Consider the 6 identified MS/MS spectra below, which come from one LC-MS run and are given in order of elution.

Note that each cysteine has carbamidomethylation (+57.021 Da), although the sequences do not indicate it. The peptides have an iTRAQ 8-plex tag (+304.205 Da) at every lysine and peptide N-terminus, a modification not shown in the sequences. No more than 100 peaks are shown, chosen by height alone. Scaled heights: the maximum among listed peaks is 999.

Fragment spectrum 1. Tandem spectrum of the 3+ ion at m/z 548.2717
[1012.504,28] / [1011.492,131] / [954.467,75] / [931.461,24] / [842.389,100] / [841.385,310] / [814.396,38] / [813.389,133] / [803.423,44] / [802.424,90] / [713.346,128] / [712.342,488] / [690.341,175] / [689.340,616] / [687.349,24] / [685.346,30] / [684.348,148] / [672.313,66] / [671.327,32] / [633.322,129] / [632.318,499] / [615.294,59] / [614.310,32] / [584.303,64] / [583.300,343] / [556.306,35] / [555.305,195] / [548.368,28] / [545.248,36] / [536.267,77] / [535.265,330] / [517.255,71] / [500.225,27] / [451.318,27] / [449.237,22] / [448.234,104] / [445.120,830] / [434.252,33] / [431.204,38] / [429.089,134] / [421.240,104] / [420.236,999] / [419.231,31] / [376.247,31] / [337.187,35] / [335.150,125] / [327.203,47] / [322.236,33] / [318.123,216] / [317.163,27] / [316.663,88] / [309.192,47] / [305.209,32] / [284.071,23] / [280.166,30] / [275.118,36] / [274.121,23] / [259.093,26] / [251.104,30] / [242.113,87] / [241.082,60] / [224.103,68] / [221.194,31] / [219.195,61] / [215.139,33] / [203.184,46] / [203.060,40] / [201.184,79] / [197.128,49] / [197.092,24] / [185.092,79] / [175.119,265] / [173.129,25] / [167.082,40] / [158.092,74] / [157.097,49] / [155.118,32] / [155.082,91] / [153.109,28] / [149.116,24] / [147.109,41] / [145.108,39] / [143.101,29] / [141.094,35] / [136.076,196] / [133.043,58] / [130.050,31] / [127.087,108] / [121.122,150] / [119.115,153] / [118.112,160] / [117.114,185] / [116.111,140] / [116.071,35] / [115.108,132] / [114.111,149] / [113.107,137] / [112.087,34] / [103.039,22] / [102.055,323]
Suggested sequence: DYEEIGPSICR
Chance of being right: 99%
Molecular formula: C63[13C]7H111N18[15N]O24S
Error: -2.6 ppm
Share of listed intensity explained: 81%
Backbone bonds with an ion: 10 of 10
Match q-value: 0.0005
Assigned peaks: 175.119: y1, 335.150: y2, 448.234: y3, 535.265: y4, 632.318: y5, 316.663: y5++, 689.340: y6, 802.424: y7, 931.461: y8, 420.236: b1, 583.300: b2, 712.342: b3, 841.385: b4, 954.467: b5, 1011.492: b6, 158.092: y1-NH3, 318.123: y2-NH3, 431.204: y3-NH3, 517.255: y4-H2O, 614.310: y5-H2O, 615.294: y5-NH3, 671.327: y6-H2O, 672.313: y6-NH3, 555.305: a2, 684.348: a3, 813.389: a4, 127.087: internal-GP-CO, 155.082: internal-GP, 157.097: internal-PS-CO, 167.082: internal-PS-H2O, 185.092: internal-PS, 224.103: internal-GPS-H2O, 241.082: internal-EE-H2O, 242.113: internal-GPS, 259.093: internal-EE, 274.121: internal-IC, 102.055: E immonium, 112.087: R-NH3 immonium, 133.043: C(cam) immonium, 136.076: Y immonium, 305.209: intact tag, 113.107: reporter ion, 114.111: reporter ion, 115.108: reporter ion, 116.111: reporter ion, 117.114: reporter ion, 118.112: reporter ion, 119.115: reporter ion, 121.122: reporter ion, 317.163: y5++ isotope, 421.240: b1 isotope, 449.237: y3 isotope, 536.267: y4 isotope, 556.306: a2 isotope, 584.303: b2 isotope, 633.322: y5 isotope, 685.346: a3 isotope, 690.341: y6 isotope, 713.346: b3 isotope, 803.423: y7 isotope, 814.396: a4 isotope, 842.389: b4 isotope, 1012.504: b6 isotope

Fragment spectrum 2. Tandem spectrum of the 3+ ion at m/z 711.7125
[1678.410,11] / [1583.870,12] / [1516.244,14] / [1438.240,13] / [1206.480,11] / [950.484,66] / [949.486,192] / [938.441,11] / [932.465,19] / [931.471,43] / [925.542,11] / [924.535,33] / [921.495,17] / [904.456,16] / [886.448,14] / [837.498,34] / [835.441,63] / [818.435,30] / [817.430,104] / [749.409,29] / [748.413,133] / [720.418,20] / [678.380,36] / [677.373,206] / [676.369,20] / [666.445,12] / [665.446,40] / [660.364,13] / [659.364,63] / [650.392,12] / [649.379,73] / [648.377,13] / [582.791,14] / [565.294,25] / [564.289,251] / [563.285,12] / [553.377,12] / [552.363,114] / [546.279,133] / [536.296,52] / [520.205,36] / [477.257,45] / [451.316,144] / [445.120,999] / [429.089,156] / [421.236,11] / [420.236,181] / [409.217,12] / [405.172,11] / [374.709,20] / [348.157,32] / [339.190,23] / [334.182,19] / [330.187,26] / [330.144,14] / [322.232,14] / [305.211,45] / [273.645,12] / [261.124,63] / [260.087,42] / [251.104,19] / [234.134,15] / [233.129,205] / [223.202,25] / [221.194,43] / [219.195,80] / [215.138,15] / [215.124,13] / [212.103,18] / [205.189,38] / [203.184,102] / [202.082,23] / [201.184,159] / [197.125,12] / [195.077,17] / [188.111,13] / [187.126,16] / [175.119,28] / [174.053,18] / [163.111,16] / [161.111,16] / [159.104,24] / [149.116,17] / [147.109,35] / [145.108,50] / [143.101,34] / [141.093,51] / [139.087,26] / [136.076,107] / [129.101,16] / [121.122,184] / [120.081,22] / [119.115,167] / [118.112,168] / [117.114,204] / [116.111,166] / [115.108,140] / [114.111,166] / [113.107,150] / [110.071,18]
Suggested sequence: DGSLASNPYSGDLTK
Chance of being right: 99%
Molecular formula: C78[13C]14H149N23[15N]2O32
Error: -2.5 ppm
Share of listed intensity explained: 59%
Backbone bonds with an ion: 12 of 14
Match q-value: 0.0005
Assigned peaks: 451.316: y1, 552.363: y2, 665.446: y3, 837.498: y5, 924.535: y6, 420.236: b1, 477.257: b2, 564.289: b3, 677.373: b4, 748.413: b5, 835.441: b6, 949.486: b7, 546.279: b3-H2O, 659.364: b4-H2O, 817.430: b6-H2O, 931.471: b7-H2O, 536.296: a3, 649.379: a4, 720.418: a5, 921.495: a7, 260.087: internal-SGD, 330.144: internal-PYS-H2O, 348.157: internal-PYS, 405.172: internal-PYSG, 520.205: internal-PYSGD, 136.076: Y immonium, 305.211: intact tag, 113.107: reporter ion, 114.111: reporter ion, 115.108: reporter ion, 116.111: reporter ion, 117.114: reporter ion, 118.112: reporter ion, 119.115: reporter ion, 121.122: reporter ion, 421.236: b1 isotope, 565.294: b3 isotope, 650.392: a4 isotope, 660.364: b4-H2O isotope, 666.445: y3 isotope, 678.380: b4 isotope, 749.409: b5 isotope, 818.435: b6-H2O isotope, 925.542: y6 isotope, 932.465: b7-H2O isotope, 950.484: b7 isotope

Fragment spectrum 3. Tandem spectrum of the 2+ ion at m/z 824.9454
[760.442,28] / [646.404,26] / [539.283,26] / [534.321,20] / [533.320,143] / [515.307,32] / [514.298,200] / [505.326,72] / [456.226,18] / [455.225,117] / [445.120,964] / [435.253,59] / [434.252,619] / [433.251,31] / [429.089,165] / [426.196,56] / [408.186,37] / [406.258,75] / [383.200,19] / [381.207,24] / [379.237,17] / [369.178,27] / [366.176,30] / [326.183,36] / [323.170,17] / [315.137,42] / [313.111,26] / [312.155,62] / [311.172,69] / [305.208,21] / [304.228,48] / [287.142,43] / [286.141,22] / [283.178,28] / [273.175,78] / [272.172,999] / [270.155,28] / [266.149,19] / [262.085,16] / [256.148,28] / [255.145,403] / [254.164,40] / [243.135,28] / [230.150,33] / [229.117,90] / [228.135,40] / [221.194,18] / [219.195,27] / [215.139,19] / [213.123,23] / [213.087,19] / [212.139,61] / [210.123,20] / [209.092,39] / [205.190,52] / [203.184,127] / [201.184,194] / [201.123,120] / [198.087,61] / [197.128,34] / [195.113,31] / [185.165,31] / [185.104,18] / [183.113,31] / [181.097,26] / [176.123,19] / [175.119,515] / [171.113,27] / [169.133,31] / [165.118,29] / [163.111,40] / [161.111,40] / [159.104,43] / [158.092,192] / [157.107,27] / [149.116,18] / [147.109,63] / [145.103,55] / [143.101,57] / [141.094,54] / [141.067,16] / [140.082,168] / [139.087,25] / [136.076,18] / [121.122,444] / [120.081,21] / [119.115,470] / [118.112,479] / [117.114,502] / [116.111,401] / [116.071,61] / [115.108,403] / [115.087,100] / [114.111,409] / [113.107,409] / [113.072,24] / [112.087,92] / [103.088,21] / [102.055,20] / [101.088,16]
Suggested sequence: EVIGGM(+15.99)LDLEPR
Chance of being right: 99%
Molecular formula: C64[13C]7H121N18[15N]O23S
Error: -2.8 ppm
Share of listed intensity explained: 67%
Backbone bonds with an ion: 7 of 11
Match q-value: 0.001
Assigned peaks: 175.119: y1, 272.172: y2, 514.298: y4, 434.252: b1, 533.320: b2, 646.404: b3, 760.442: b5, 157.107: y1-H2O, 158.092: y1-NH3, 254.164: y2-H2O, 255.145: y2-NH3, 383.200: y3-H2O, 406.258: a1, 505.326: a2, 171.113: internal-IG, 201.123: internal-LD-CO, 215.139: internal-LE-CO, 228.135: internal-IGG, 229.117: internal-LD, 243.135: internal-LE, 262.085: internal-GGM(+15.99), 102.055: E immonium, 112.087: R-NH3 immonium, 305.208: intact tag, 113.107: reporter ion, 114.111: reporter ion, 115.108: reporter ion, 116.111: reporter ion, 117.114: reporter ion, 118.112: reporter ion, 119.115: reporter ion, 121.122: reporter ion, 176.123: y1 isotope, 256.148: y2-NH3 isotope, 273.175: y2 isotope, 435.253: b1 isotope, 515.307: y4 isotope, 534.321: b2 isotope

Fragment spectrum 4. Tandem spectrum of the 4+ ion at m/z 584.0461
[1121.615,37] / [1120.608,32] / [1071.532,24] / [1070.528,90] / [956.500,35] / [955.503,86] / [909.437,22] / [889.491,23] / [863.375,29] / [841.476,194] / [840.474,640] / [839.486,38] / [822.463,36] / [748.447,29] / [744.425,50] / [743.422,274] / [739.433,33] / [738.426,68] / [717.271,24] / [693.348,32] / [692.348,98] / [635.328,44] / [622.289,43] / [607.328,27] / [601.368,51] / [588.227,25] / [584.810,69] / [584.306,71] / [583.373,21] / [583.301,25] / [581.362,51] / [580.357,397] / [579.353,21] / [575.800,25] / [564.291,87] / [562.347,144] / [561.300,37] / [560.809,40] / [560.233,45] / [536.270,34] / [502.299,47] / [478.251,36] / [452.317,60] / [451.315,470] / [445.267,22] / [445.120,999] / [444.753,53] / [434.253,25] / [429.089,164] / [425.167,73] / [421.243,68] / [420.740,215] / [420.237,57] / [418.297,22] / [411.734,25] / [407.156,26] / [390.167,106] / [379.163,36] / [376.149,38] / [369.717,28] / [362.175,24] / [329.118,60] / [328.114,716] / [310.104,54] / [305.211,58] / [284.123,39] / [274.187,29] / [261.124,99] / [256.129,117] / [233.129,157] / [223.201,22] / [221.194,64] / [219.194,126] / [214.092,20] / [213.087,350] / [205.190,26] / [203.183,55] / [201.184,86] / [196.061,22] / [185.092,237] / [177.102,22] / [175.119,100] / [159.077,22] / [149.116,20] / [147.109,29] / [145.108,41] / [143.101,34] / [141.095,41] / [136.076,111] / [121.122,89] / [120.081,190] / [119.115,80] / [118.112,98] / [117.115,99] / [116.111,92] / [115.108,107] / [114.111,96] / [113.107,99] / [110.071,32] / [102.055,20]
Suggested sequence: DSGAGFSASEPDAVHVVLDR
Chance of being right: 90%
Molecular formula: C93[13C]7H157N28[15N]O35
Error: -2.1 ppm
Share of listed intensity explained: 17%
Backbone bonds with an ion: 9 of 19
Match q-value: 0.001
From protein: Glutamine amidotransferase-like class 1 domain-containing protein 1 (Gatd1, M0R4Z8)
Assigned peaks: 175.119: y1, 502.299: y4, 601.368: y5, 738.426: y6, 369.717: y6++, 1120.608: y10, 560.809: y10++, 420.237: b1, 564.291: b3, 635.328: b4, 692.348: b5, 607.328: a4, 102.055: E immonium, 110.071: H immonium, 305.211: intact tag, 113.107: reporter ion, 114.111: reporter ion, 115.108: reporter ion, 116.111: reporter ion, 117.115: reporter ion, 118.112: reporter ion, 119.115: reporter ion, 121.122: reporter ion, 693.348: b5 isotope, 739.433: y6 isotope, 1121.615: y10 isotope

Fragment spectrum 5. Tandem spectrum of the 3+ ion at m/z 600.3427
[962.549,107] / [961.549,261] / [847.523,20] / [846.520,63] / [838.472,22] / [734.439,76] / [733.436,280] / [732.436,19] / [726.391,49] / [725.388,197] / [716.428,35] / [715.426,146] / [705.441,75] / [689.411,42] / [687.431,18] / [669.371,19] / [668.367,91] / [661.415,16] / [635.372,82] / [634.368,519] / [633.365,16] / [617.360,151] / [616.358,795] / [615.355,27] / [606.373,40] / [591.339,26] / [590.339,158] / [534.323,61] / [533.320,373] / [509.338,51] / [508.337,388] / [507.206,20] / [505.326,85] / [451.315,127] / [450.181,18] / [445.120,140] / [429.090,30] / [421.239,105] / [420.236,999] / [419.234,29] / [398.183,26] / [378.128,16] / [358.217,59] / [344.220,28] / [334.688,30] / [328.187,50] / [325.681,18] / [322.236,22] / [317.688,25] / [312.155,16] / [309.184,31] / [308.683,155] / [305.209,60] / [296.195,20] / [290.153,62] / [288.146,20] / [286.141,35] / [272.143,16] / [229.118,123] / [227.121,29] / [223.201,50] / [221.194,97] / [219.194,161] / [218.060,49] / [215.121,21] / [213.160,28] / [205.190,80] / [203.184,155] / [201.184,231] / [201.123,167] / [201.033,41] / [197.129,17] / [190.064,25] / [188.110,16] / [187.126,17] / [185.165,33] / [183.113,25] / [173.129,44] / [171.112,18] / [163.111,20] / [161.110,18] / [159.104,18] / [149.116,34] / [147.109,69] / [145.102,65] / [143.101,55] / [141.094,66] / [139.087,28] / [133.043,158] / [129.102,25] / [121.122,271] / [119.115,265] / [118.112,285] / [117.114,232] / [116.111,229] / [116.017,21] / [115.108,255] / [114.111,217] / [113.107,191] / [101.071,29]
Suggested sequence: DITVLDLGCGK
Chance of being right: 99%
Molecular formula: C64[13C]14H135N19[15N]2O24S
Error: -3.2 ppm
Share of listed intensity explained: 77%
Backbone bonds with an ion: 10 of 10
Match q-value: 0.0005
From protein: mRNA cap guanine-N(7) methyltransferase (Rnmt, Q5U2U7)
Assigned peaks: 451.315: y1, 508.337: y2, 668.367: y3, 334.688: y3++, 725.388: y4, 838.472: y5, 420.236: b1, 533.320: b2, 634.368: b3, 733.436: b4, 846.520: b5, 961.549: b6, 616.358: b3-H2O, 715.426: b4-H2O, 505.326: a2, 606.373: a3, 705.441: a4, 171.112: internal-LG, 173.129: internal-TV-CO, 183.113: internal-TV-H2O, 185.165: internal-VL-CO, 190.064: internal-GC-CO, 201.123: internal-TV, 213.160: internal-VL, 218.060: internal-GC, 229.118: internal-LD, 286.141: internal-DLG, 328.187: internal-VLD, 133.043: C(cam) immonium, 305.209: intact tag, 113.107: reporter ion, 114.111: reporter ion, 115.108: reporter ion, 116.111: reporter ion, 117.114: reporter ion, 118.112: reporter ion, 119.115: reporter ion, 121.122: reporter ion, 421.239: b1 isotope, 509.338: y2 isotope, 534.323: b2 isotope, 617.360: b3-H2O isotope, 635.372: b3 isotope, 669.371: y3 isotope, 716.428: b4-H2O isotope, 726.391: y4 isotope, 734.439: b4 isotope, 847.523: b5 isotope, 962.549: b6 isotope

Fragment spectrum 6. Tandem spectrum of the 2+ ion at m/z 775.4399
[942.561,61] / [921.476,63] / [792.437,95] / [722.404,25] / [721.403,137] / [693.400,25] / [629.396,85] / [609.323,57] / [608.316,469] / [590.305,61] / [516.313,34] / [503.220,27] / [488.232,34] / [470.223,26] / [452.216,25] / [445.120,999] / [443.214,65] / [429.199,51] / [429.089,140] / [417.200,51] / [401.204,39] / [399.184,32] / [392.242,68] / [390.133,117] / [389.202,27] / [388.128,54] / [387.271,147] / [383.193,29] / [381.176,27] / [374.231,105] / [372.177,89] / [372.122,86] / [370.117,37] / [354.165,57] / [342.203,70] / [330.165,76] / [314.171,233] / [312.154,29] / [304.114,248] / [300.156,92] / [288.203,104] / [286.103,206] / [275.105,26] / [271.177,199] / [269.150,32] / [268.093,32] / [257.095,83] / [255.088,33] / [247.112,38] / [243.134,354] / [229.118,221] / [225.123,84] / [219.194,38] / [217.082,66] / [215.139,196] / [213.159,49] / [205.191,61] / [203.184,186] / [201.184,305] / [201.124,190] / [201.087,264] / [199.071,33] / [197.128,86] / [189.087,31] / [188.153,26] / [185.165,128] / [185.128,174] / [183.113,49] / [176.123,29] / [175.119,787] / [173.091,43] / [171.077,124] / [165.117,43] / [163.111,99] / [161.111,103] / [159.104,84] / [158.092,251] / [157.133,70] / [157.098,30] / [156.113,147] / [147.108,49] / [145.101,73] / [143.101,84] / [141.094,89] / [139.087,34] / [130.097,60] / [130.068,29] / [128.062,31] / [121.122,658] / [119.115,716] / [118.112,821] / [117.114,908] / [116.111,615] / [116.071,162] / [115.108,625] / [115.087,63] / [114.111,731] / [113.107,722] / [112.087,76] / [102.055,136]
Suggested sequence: STDLAELEVLR
Chance of being right: 99%
Molecular formula: C60[13C]7H116N17[15N]O23
Error: -0.9 ppm
Share of listed intensity explained: 59%
Backbone bonds with an ion: 9 of 10
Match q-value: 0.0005
From protein: Protein timeless homolog (Timeless, Q9Z2Y1)
Assigned peaks: 175.119: y1, 288.203: y2, 387.271: y3, 516.313: y4, 629.396: y5, 942.561: y8, 392.242: b1, 608.316: b3, 721.403: b4, 792.437: b5, 921.476: b6, 158.092: y1-NH3, 271.177: y2-NH3, 590.305: b3-H2O, 693.400: a4, 300.156: internal-DLA, 312.154: internal-TDL-H2O, 314.171: internal-LAE, 330.165: internal-TDL, 342.203: internal-LEV, 354.165: internal-ELE-H2O, 372.177: internal-ELE, 401.204: internal-TDLA, 429.199: internal-DLAE, 443.214: internal-AELE, 102.055: E immonium, 112.087: R-NH3 immonium, 113.107: reporter ion, 114.111: reporter ion, 115.108: reporter ion, 116.111: reporter ion, 117.114: reporter ion, 118.112: reporter ion, 119.115: reporter ion, 121.122: reporter ion, 176.123: y1 isotope, 609.323: b3 isotope, 722.404: b4 isotope

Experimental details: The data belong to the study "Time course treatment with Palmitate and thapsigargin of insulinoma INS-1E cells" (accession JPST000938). The sample was obtained from Rattus rattus. Experimental condition: material: INS-1E insulinoma cells; strain: INS-1E. enzyme=trypsin. Spectra were acquired by HCD fragmentation; the instrument was LTQ Orbitrap Velos.